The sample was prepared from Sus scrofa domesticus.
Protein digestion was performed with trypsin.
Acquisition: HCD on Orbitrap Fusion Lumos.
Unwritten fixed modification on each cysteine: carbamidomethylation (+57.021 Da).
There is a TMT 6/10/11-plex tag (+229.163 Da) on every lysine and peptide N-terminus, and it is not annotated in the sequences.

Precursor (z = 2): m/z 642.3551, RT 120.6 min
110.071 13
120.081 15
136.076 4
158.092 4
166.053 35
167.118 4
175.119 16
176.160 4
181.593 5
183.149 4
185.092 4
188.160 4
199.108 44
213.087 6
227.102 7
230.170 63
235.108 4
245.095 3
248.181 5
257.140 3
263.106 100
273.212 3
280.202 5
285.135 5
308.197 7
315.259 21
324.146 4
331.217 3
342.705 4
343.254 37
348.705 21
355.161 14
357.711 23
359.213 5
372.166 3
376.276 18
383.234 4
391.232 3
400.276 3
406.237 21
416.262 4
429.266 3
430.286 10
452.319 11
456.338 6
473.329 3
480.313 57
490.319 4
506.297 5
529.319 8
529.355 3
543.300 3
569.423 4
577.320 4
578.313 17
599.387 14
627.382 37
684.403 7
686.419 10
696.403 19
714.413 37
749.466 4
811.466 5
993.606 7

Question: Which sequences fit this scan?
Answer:
- IHFSPPLPM(+15.99) (prob. 90%)
- IHFSPPLP(+15.99)M (prob. 5%)
Positional isomers that this scan does not fully resolve.

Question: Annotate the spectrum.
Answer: y1 = 166.053; y2 = 263.106; b1 = 343.254; b2 = 480.313; b3 = 627.382; b4 = 714.413; b4^2+ = 357.711; b5 = 811.466; b5^2+ = 406.237; y2-CH4SO = 199.108; y2-H2O = 245.095; y5-CH4SO = 506.297; b4-H2O = 696.403; b4-H2O^2+ = 348.705; a1 = 315.259; a2 = 452.319; a3 = 599.387; a4 = 686.419; internal SP = 185.092; internal FS = 235.108; internal HF-CO = 257.140; internal HF = 285.135; internal PPL = 308.197; internal HFS = 372.166; imm H = 110.071; imm F = 120.081; whole tag = 230.170

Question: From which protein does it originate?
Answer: Amine oxidase [flavin-containing] B (MAOB, Q6PLK3), residues 272 to 280; the same sequence is also encoded elsewhere (other genes: 10).

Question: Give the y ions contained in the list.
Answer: y1 and y2.